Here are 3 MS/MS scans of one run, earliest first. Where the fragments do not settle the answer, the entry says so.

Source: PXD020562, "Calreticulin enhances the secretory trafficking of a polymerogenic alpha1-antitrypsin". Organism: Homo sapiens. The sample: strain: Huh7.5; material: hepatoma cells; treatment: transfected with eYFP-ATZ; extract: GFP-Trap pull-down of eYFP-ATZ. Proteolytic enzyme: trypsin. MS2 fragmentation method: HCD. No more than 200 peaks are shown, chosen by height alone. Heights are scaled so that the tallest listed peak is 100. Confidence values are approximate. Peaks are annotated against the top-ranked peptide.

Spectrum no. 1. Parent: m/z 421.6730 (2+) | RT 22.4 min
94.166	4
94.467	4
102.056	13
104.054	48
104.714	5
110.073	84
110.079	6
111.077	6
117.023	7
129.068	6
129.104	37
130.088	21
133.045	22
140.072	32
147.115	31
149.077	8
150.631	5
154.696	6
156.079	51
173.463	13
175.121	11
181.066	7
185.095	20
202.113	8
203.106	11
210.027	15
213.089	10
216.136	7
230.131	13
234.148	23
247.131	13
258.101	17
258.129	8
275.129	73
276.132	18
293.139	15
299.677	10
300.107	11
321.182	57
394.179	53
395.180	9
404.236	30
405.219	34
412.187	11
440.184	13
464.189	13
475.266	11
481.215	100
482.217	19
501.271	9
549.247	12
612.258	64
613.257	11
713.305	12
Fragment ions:
* 147.12 = y1 +K
* 234.15 = y2 +S
* 321.18 = y3 +S
* 481.22 = y4 +C[Carbamidomethyl]
* 612.26 = y5 +M
* 713.31 = y6 +T
* 129.10 = y1-H2O
* 130.09 = y1-NH3
* 216.14 = y2-H2O
* 464.19 = y4-NH3
* 213.09 = b2-H2O
* 102.06 = a1
* 203.11 = a2
* 104.05 = immonium M
* 133.05 = immonium C(cam)
* 482.22 = y4 13C
* 613.26 = y5 13C
Likeliest peptide: ETMC[Carbamidomethyl]SSK
Conf.: 99%
Competing matches: none in contention

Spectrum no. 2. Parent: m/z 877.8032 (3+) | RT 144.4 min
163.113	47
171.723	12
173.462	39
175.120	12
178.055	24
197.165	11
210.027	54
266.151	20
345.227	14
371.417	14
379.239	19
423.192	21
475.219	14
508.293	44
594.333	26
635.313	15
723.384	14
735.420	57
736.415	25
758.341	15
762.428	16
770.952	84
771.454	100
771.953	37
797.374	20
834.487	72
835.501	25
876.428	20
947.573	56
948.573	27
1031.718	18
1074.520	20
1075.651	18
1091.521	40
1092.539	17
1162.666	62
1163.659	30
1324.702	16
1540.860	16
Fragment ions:
* 175.12 = y1 +R
* 345.23 = y3 +LG
* 508.29 = y4 +Y
* 735.42 = y6 +NL
* 834.49 = y7 +V
* 947.57 = y8 +L
* 1162.67 = y10 +SQ
* 770.95 = y14^2
* 1091.52 = b10
* 266.15 = internal-PPA
* 379.24 = internal-PPAL
* 594.33 = internal-PPALSQ
* 771.45 = y14^2 13C
* 771.95 = y14^2 13C2
* 948.57 = y8 13C
Likeliest peptide: FFGPNAEISQPPALSQLVNLYLGR
Conf.: 90%
Competing matches: none in contention

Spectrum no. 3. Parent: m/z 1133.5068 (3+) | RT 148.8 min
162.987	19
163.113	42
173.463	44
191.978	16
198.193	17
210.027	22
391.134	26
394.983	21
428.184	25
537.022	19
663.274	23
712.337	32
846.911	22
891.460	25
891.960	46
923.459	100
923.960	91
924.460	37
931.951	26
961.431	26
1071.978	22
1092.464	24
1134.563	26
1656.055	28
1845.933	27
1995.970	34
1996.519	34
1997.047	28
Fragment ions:
* 712.34 = y6
* 1845.93 = y16
* 923.46 = y16^2
* 428.18 = b4
* 961.43 = b9
* 1092.46 = b10 +M
* 891.46 = y16-CH4SO^2
* 1071.98 = y19-NH3^2
* 891.96 = y16-CH4SO^2 13C
* 923.96 = y16^2 13C
* 924.46 = y16^2 13C2
Likeliest peptide: NPTDAYLDAMM[Oxidation]NEAPGPINFTM[Oxidation]FLTMFGEK
Conf.: 45%
Competing matches: NPTDAYLDAM[Oxidation]MNEAPGPINFTM[Oxidation]FLTMFGEK, 10%